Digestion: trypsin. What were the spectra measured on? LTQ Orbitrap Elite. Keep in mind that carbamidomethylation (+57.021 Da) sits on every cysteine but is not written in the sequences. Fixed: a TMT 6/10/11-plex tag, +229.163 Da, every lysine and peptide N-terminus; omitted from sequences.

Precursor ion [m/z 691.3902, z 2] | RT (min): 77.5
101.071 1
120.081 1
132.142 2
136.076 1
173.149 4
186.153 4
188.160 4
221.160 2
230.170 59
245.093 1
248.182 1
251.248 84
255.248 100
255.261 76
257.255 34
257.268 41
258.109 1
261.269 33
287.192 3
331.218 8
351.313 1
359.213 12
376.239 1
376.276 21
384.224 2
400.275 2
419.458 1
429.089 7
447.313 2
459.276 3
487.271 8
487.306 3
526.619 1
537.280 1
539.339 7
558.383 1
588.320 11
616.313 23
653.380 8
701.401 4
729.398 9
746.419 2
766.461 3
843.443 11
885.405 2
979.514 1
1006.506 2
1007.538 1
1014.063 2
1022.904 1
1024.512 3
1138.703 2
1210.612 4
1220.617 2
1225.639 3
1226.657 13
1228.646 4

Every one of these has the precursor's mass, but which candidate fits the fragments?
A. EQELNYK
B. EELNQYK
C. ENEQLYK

Choice A (EQELNYK).

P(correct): 99%
What each peak is: y1 +K 376.276, y2 +Y 539.339, y3 +N 653.380, y4 +L 766.461, b1 +E 359.213, b2 +Q 487.271, b3 +E 616.313, b4 +L 729.398, b5 +N 843.443, b6 +Y 1006.506, a1 331.218, a2 459.276, a3 588.320, a4 701.401, imm. Q 101.071, imm. Y 136.076, tag ion 230.170